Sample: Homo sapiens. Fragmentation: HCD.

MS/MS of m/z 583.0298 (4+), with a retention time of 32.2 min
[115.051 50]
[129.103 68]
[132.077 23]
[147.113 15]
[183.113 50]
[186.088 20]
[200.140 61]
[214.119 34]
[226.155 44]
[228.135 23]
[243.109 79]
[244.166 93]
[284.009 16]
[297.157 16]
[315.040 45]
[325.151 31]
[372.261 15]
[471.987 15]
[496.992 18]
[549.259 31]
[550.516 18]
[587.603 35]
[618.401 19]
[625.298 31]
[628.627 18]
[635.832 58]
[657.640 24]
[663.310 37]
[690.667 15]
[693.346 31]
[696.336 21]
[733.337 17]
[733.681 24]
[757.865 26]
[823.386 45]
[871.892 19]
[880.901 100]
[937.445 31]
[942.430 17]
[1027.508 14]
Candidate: GGQVNLDMEDHRDEDFVKPK
ID confidence: 0.99
Runners-up: none
Elemental formula: C98H153N29O35S
Monoisotopic mass: 2328.0805 Da
Error: +4.1 ppm
Cleavages seen: 13 of 19
Neutral mass: 2328.090 Da
Order not shown by the fragments: H11-D15, F16-V17
Explained peaks:
[115.051 50] [b2]
[129.103 68] [y1-H2O]
[132.077 23] [?]
[147.113 15] [y1]
[183.113 50] [?]
[186.088 20] [int(GQ)]
[200.140 61] [int(QV-CO)]
[214.119 34] [int(VN)]
[226.155 44] [y2-H2O]
[228.135 23] [int(QV)]
[243.109 79] [b3]
[244.166 93] [y2]
[284.009 16] [?]
[297.157 16] [?]
[315.040 45] [?]
[325.151 31] [b4-NH3]
[372.261 15] [y3]
[471.987 15] [?]
[496.992 18] [?]
[549.259 31] [y13^3+]
[550.516 18] [?]
[587.603 35] [y14^3+]
[618.401 19] [y5]
[625.298 31] [y15^3+]
[628.627 18] [?]
[635.832 58] [y10^2+]
[657.640 24] [?]
[663.310 37] [y16^3+]
[690.667 15] [?]
[693.346 31] [y11^2+]
[696.336 21] [y17^3+]
[733.337 17] [?]
[733.681 24] [?]
[757.865 26] [y12^2+]
[823.386 45] [y13^2+]
[871.892 19] [y14-H2O^2+]
[880.901 100] [y14^2+]
[937.445 31] [y15^2+]
[942.430 17] [?]
[1027.508 14] [?]